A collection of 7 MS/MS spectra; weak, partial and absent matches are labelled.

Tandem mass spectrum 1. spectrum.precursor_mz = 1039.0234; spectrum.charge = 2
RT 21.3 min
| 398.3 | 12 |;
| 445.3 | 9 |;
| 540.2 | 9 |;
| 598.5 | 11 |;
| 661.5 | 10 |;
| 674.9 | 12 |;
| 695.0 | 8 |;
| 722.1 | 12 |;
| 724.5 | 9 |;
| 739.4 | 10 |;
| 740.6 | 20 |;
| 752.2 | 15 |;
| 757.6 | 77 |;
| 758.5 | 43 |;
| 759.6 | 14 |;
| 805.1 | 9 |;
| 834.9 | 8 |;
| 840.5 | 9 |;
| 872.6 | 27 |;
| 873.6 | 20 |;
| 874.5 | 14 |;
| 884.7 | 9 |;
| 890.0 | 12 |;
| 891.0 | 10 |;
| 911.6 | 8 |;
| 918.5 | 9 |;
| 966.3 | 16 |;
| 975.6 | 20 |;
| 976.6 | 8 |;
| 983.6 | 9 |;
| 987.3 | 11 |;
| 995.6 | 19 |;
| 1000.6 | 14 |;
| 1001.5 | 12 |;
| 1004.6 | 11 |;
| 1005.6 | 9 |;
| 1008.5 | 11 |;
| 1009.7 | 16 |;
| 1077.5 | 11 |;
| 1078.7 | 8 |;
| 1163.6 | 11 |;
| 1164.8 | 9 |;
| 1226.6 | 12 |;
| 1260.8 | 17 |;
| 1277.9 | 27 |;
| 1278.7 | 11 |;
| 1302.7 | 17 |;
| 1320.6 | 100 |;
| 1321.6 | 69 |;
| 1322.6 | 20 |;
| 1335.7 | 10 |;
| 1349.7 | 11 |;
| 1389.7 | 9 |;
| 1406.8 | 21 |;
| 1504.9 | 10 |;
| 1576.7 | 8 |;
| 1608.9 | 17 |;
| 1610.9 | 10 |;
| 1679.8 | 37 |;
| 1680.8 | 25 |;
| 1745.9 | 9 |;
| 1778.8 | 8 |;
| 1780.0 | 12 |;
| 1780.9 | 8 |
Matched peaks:
ion	m/z
y4	445.3
y7	757.6
y8	872.6
y9	1000.6
y10	1163.6
y11	1277.9
y12	1406.8
y14	1608.9
y14++	805.1
y15	1679.8
y15++	840.5
y16++	890.0
b3	398.3
b9	1077.5
b11	1320.6
b15	1745.9
b17++	966.3
y9-NH3	983.6
y11-NH3	1260.8
b11-H2O	1302.7
y7 13C	758.5
y9 13C	1001.5
b9 13C	1078.7
y10 13C	1164.8
b11 13C	1321.6
y15 13C	1680.8
Call: (cam)-LQVASDENYKDPTNLQGK, moderate

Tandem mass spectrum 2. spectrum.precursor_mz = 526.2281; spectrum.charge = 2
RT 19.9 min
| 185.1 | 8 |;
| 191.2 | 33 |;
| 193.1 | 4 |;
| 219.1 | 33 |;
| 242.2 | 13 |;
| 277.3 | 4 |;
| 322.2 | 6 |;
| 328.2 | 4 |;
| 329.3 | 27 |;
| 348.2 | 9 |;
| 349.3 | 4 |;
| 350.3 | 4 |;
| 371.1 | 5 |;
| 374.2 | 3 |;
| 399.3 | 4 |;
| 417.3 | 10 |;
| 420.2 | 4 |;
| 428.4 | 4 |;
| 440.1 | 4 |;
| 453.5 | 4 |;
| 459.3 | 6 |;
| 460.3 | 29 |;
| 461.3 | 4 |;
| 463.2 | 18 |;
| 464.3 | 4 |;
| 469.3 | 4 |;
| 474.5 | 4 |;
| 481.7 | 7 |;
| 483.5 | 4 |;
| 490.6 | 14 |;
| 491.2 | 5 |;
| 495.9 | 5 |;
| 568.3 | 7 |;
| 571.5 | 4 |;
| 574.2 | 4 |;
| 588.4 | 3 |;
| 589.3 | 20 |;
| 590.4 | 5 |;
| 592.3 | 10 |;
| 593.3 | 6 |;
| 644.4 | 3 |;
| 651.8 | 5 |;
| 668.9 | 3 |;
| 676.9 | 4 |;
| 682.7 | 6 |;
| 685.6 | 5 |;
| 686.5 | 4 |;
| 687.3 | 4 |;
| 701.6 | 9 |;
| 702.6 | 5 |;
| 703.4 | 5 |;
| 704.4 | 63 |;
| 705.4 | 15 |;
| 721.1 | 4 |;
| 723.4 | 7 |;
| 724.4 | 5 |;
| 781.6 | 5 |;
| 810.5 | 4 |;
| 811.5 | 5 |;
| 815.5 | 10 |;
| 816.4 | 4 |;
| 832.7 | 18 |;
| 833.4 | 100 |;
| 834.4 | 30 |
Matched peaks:
ion	m/z
y2	242.2
y3	329.3
y4	460.3
y5	589.3
y6	704.4
y7	833.4
y7++	417.3
b2	219.1
b3	348.2
b4	463.2
b5	592.3
b6	723.4
b7	810.5
b5-H2O	574.2
a2	191.2
y4 13C	461.3
b4 13C	464.3
y5 13C	590.4
y6 13C	705.4
y7 13C	834.4
Call: AFEDEMSGR(+10), very high

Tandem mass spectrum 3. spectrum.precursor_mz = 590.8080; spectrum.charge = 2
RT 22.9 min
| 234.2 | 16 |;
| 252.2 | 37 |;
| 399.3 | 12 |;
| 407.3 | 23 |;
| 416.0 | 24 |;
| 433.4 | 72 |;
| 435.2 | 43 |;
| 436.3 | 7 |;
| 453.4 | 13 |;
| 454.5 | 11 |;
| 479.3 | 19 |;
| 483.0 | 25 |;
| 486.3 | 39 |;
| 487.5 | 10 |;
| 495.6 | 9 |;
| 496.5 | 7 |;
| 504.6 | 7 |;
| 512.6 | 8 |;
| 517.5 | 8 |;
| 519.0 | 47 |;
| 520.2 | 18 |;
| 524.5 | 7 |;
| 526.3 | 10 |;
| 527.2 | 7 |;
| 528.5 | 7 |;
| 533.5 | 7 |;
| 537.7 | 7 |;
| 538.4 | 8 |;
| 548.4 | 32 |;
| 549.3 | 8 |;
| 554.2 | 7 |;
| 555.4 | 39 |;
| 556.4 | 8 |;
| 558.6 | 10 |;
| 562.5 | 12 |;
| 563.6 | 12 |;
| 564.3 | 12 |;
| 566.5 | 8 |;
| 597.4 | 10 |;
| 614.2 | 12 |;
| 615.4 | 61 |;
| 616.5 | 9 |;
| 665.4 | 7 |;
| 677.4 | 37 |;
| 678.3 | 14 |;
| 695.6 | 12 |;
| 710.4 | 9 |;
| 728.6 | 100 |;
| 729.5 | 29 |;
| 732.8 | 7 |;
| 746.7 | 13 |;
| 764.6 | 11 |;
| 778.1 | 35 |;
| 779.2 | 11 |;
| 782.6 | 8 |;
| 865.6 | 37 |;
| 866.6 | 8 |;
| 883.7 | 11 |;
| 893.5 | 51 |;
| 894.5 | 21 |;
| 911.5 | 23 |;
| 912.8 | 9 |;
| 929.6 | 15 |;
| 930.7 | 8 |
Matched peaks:
ion	m/z
y2	252.2
y3	399.3
y4	486.3
y5	615.4
y6	728.6
y7	865.6
y7++	433.4
y8++	483.0
b4	453.4
b5	566.5
b7	782.6
b8	929.6
y2-H2O	234.2
y5-H2O	597.4
y9-H2O++	517.5
b4-H2O	435.2
b5-H2O	548.4
b6-H2O	677.4
b8-H2O	911.5
a5	538.4
y4 13C	487.5
b5-H2O 13C	549.3
y5 13C	616.5
b6-H2O 13C	678.3
y6 13C	729.5
y7 13C	866.6
b8 13C	930.7
Call: ESVHLESFPK(+8), very high

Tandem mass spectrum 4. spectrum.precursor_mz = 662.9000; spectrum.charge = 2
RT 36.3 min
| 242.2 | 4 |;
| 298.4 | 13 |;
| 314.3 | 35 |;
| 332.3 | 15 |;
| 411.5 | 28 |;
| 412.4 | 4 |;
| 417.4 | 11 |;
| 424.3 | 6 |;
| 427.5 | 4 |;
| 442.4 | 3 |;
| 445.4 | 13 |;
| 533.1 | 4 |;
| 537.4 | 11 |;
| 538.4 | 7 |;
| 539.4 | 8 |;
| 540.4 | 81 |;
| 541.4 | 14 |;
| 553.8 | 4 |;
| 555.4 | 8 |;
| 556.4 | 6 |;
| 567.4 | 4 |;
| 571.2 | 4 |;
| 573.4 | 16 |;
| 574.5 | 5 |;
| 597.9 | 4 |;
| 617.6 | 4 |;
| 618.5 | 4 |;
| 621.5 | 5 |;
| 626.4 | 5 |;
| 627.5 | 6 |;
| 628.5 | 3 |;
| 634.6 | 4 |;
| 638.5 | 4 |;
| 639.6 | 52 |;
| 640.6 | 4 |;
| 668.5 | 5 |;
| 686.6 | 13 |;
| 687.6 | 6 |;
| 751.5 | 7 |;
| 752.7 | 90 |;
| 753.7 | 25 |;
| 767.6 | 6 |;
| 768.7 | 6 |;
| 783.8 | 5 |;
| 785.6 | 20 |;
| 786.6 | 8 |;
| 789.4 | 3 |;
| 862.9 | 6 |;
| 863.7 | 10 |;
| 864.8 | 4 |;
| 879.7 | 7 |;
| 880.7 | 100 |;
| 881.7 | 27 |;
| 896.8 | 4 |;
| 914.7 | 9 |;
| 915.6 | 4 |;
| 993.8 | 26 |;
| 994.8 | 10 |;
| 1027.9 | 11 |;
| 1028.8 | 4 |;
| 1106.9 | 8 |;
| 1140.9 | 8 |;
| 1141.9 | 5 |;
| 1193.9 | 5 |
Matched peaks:
ion	m/z
y2	298.4
y3	411.5
y4	540.4
y5	639.6
y6	752.7
y7	880.7
y8	993.8
y9	1106.9
y10	1193.9
b3	332.3
b4	445.4
b5	573.4
b6	686.6
b7	785.6
b8	914.7
b9	1027.9
b10	1140.9
y5-H2O	621.5
y7-NH3	863.7
b3-H2O	314.3
b4-H2O	427.5
b5-H2O	555.4
b6-H2O	668.5
b7-H2O	767.6
b8-H2O	896.8
a4	417.4
y3 13C	412.4
y4 13C	541.4
b5 13C	574.5
y5 13C	640.6
b6 13C	687.6
y6 13C	753.7
b7 13C	786.6
y7-NH3 13C	864.8
y7 13C	881.7
b8 13C	915.6
y8 13C	994.8
b9 13C	1028.8
b10 13C	1141.9
Call: MSLLQLVEILR(+10), very high

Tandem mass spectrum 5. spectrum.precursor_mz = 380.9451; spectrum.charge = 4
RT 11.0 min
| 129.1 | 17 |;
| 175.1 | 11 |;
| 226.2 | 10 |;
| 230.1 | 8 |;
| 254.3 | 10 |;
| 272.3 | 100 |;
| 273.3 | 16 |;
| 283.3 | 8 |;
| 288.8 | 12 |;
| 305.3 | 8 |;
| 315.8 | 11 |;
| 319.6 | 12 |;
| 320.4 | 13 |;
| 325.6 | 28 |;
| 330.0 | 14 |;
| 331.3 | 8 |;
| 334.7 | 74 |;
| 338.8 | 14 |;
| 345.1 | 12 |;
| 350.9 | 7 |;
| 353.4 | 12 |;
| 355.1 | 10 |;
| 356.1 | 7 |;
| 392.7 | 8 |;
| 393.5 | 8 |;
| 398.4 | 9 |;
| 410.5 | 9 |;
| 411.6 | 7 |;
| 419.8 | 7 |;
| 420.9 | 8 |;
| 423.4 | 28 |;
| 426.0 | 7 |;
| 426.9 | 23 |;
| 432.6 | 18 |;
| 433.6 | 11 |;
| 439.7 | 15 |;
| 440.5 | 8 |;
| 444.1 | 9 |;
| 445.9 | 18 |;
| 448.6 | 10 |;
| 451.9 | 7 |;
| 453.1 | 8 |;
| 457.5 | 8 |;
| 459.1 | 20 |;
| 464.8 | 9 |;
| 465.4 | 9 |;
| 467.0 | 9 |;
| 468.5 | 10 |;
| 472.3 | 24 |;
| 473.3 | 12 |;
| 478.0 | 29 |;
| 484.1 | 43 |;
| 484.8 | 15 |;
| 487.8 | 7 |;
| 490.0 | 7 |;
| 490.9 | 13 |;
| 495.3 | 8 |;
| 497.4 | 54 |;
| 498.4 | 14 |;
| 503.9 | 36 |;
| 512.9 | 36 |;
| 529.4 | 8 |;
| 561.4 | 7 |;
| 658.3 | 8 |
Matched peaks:
ion	m/z
y1	175.1
y2	272.3
y4	497.4
y7++	432.6
b1	129.1
b4	529.4
b5	658.3
b5++	330.0
b6++	398.4
b8++	512.9
b8-H2O++	503.9
y4 13C	498.4
Call: (cam)-ADREEHTQPKPR, very low; ADREE(cam)HTQPKPR, very low; ADRE(cam)EHTQPKPR, very low; AD(cam)REEHTQPKPR, very low
The doubt is over which residue is modified.

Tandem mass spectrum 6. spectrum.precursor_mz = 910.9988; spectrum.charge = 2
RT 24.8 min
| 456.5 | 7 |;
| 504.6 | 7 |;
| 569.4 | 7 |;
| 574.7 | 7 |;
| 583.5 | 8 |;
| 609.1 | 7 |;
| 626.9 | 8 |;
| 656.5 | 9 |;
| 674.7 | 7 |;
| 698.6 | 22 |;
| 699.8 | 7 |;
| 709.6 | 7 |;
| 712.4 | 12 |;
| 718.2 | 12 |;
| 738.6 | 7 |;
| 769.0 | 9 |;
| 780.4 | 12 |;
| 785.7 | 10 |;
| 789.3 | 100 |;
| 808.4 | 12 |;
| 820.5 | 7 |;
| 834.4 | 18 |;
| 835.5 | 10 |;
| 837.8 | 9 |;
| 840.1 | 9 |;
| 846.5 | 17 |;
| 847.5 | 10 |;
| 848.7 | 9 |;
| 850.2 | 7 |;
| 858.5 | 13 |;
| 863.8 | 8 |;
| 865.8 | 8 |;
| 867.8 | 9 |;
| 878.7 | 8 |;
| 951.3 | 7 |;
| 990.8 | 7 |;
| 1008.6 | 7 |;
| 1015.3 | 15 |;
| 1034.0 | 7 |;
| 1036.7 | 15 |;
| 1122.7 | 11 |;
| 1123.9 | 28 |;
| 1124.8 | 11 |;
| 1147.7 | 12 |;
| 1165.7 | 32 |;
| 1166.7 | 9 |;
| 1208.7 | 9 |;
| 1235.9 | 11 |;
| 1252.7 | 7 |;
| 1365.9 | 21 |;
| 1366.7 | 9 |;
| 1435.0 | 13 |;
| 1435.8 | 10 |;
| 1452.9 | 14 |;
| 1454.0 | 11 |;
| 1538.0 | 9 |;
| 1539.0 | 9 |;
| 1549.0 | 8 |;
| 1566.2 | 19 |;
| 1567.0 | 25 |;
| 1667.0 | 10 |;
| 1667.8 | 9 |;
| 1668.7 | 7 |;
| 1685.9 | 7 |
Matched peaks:
ion	m/z
y4	456.5
y6	656.5
y7	785.7
y10	1123.9
y14++	789.3
b6	698.6
b9	1036.7
b10	1165.7
b10++	583.5
b11	1252.7
b12	1365.9
b13	1452.9
b15	1667.0
y15-H2O++	837.8
b10-H2O	1147.7
b13-H2O	1435.0
b14-NH3	1549.0
a14	1538.0
y10 13C	1124.8
b10 13C	1166.7
b12 13C	1366.7
b13 13C	1454.0
b15 13C	1667.8
Call: EDSLSR(+10)PQLESLSITK(+8), very high

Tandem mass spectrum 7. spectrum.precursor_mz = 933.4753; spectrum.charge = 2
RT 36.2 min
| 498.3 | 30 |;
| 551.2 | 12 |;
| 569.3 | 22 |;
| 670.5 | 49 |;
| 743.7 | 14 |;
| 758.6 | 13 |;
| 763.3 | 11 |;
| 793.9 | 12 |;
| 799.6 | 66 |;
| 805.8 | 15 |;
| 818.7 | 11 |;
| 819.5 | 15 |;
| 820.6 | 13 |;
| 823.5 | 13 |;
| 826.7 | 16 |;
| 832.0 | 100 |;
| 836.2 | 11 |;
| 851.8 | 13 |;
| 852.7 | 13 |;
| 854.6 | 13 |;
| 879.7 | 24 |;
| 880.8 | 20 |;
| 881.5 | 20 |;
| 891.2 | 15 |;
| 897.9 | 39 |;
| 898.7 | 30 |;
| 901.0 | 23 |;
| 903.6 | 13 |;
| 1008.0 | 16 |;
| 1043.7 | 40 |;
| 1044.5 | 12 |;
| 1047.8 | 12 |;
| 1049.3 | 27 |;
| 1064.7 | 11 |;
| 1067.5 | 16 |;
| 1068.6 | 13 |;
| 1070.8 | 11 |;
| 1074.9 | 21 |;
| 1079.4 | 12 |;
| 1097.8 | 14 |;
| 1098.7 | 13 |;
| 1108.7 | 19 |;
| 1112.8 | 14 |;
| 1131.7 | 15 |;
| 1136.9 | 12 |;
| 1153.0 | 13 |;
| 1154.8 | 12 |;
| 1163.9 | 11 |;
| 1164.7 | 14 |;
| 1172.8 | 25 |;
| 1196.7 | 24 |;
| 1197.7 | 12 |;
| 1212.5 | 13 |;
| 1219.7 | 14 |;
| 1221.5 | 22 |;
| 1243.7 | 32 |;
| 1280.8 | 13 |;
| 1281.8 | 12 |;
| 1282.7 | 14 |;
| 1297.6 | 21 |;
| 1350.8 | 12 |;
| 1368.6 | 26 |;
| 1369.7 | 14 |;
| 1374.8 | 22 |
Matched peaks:
ion	m/z
y4	498.3
y5	569.3
y6	670.5
y7	799.6
y9	1043.7
y10	1172.8
y11	1243.7
y12	1374.8
b8	823.5
b10	1067.5
b11	1196.7
b12	1297.6
b13	1368.6
b13-H2O	1350.8
y9 13C	1044.5
b10 13C	1068.6
b11 13C	1197.7
b13 13C	1369.7
Call: GVSTFMAEMLETASILR(+10), very high

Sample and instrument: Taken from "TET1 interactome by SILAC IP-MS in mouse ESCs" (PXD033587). Sample source (organism): Mus musculus. The study asks whether TET1 has catalytic activity-independent functions at bivalent genes in mouse embryonic stem cells by mapping its protein interactome. FLAG-tagged TET1 immunoprecipitates were compared with empty-vector immunoprecipitates by SILAC, in two label-swapped biological replicates. Conditions of this sample: material: embryonic stem cells; silac mix: empty vector IP (light) vs Tet1 FLAG IP (heavy). Digestion protease: trypsin. Instrument used: LTQ Orbitrap Velos. Fragmentation used: CID. Fragments were measured at unit resolution, so match them within 0.5 m/z.